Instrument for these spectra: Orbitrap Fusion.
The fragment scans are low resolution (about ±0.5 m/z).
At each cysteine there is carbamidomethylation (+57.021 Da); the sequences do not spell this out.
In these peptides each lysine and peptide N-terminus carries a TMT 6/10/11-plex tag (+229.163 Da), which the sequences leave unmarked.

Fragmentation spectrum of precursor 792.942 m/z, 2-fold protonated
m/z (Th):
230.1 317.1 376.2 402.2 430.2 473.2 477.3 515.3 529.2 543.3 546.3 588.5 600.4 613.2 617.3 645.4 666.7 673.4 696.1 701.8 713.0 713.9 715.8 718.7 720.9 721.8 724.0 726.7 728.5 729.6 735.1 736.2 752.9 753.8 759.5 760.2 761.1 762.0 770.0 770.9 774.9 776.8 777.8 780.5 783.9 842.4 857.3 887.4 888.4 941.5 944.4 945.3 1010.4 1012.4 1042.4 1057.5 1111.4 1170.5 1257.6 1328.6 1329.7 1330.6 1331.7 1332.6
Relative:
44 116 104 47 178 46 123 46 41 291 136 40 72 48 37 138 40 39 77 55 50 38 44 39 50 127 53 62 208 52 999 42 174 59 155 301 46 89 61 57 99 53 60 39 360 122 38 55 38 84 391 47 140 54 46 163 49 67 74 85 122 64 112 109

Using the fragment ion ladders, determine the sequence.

Given a precursor m/z of 792.942 and a charge of 2+, the neutral mass equals 1583.869 Da.

From a start of water plus a proton (19.018), the y ions read from the C-terminal end:
y1 376.2: +357.2 = K(+229.16)
y2 477.3: +101.1 = T
y? 857.3: +380.0 = an unresolved gap
Spacing between the final y ion and MH+: 727.6 = an unresolved gap

b series, read from the N-terminus, starting from a proton (1.007):
b1 317.1: +316.1 = S with the terminal +229.16
b2 430.2: +113.1 = L/I
b3 543.3: +113.1 = L/I
b4 600.4: +57.1 = G
b5 728.5: +128.1 = Q
b6 842.4: +113.9 = N
b7 941.5: +99.1 = V
From: last b ion; to: whole peptide (MH+ - H2O); difference: 625.4 = an unresolved gap

From b 941.5, y 477.3 and the neutral mass: 167.1 = an unresolved gap

Sequence with mass gaps: SLLGQNV<gap 167.1>TK. L is written for L/I.

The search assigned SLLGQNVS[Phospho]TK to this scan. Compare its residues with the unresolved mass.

167.1 Da is S[Phospho], whose residues add up to 166.998.
Peptide mass: 1583.869 Da (calculated).

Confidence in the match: 98%
Labelled peaks:
- 317.1: b1
- 376.2: y1
- 402.2: a2
- 430.2: b2
- 477.3: y2
- 515.3: a3
- 529.2: y8-98(2+)
- 543.3: b3
- 546.3: y3-98
- 600.4: b4
- 645.4: y4-98
- 728.5: b5
- 729.6: b5 iso1
- 759.5: y5-98
- 783.9: prec-18(2+)
- 842.4: b6
- 857.3: y5
- 887.4: y6-98
- 888.4: y6-98 iso1
- 941.5: b7
- 944.4: y7-98
- 945.3: y7-98 iso1
- 1010.4: b8-98
- 1057.5: y8-98
- 1170.5: y9-98